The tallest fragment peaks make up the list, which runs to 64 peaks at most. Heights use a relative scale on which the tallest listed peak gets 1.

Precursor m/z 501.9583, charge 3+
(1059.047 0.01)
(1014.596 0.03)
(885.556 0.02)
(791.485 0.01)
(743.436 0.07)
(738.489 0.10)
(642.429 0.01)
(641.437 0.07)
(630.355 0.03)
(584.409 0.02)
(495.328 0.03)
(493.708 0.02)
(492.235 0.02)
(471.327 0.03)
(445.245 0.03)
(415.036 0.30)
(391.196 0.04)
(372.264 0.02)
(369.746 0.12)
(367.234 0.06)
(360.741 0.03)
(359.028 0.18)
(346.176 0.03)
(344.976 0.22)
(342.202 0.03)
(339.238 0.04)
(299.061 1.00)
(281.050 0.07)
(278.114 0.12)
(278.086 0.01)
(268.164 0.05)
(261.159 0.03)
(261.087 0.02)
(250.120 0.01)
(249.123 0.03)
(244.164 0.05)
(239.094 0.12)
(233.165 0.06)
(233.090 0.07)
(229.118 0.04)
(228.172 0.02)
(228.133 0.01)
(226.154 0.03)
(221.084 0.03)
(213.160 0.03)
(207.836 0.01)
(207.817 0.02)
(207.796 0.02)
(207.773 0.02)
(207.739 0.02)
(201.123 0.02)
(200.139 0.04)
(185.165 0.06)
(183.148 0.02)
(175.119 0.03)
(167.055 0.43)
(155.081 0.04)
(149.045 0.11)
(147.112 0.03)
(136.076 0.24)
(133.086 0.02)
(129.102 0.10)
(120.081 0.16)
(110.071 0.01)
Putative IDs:
  YNLVEFPGLVKPK (confidence 99%)
Elemental formula: C73H114N16O18; Calculated mass: 1502.8497 Da; Error: +2.2 ppm; Explained intensity: 29%; Bonds covered: 11 of 12; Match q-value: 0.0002; Order not fixed by the main ion series: Y1-N2
Peaks accounted for:
147.112,y1+
244.164,y2+
372.264,y3+
471.327,y4+
584.409,y5+
641.437,y6+
738.489,y7+
369.746,y7++
885.556,y8+
1014.596,y9+
278.114,b2+
391.196,b3+
129.102,y1-H2O+
226.154,y2-H2O+
261.087,b2-NH3+
250.120,a2+
268.164,int. PGL
342.202,int. LVE
367.234,int. PGLV
495.328,int. PGLVK
120.081,immonium F
136.076,immonium Y

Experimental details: Protease: trypsin. The peptide ions were fragmented by HCD; the mass spectrometer was Q Exactive.